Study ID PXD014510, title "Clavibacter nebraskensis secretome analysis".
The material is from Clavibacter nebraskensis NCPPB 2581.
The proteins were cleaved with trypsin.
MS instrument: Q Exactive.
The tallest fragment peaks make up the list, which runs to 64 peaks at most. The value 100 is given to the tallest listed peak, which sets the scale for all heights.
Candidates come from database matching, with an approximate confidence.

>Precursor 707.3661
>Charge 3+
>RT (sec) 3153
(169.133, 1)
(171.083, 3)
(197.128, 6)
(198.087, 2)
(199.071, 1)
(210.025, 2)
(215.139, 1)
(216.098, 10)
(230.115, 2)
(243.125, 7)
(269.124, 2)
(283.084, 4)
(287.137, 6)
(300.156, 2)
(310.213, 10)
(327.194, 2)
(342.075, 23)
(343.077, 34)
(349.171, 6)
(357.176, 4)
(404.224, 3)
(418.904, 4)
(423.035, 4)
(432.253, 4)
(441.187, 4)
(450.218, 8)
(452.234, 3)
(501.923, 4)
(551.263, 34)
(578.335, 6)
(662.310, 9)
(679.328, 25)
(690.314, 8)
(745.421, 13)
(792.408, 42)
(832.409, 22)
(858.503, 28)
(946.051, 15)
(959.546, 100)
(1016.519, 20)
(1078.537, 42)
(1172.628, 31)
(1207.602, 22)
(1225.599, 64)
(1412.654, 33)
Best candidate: NTAPVLLGEFGTQLQTTSDK (confidence 90%)
PTMs: none; Calculated mass: 2119.0797 Da; Precursor mass error: -1.5 ppm; Bonds covered: 9 of 19; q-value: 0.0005; Protein: Endoglucanase (cel, A0AAI9EL30); Species: Clavibacter nebraskensis; Precursor neutral mass: 2119.076 Da; Order not fixed by the main ion series: N1-T2, P4-E9, G11-Q13, S18-K20
Identified fragments: 349.171 = y3, 450.218 = y4, 551.263 = y5, 679.328 = y6, 792.408 = y7, 1078.537 = y10, 1225.599 = y11, 216.098 = b2, 287.137 = b3, 1207.602 = y11-H2O, 198.087 = b2-H2O, 199.071 = b2-NH3, 269.124 = b3-H2O, 578.335 = b6-H2O, 169.133 = int PV-CO, 197.128 = int PV, 230.115 = int TQ, 300.156 = int LGE, 310.213 = int PVL
Probably mixed in: LENVTLDLLGTAR, charge 2, m/z 707.90; its peaks: 357.176 = b3, 404.224 = y4, 745.421 = y7, 858.503 = y8, 959.546 = y9